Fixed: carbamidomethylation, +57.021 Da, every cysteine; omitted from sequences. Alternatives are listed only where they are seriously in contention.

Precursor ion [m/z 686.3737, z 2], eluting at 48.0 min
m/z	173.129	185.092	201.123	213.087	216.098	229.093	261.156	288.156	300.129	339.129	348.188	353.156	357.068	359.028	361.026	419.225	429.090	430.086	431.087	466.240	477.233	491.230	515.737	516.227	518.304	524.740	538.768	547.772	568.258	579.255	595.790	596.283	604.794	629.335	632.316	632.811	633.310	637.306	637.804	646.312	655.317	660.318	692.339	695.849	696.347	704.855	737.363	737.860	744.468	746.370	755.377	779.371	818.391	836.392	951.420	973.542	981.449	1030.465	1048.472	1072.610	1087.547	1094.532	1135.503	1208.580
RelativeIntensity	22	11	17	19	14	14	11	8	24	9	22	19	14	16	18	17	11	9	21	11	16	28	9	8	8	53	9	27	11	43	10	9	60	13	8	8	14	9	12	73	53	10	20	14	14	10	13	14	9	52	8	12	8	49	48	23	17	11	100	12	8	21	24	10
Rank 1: none found

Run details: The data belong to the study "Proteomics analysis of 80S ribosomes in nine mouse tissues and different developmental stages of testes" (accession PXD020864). Sample origin: Mus musculus. Conditions of this sample: material: liver; time: adult; extract: 80S ribosome (monosome) proteins. Proteolytic enzyme: trypsin. The fragmentation method was HCD, and the measurements were made on Orbitrap Fusion Lumos.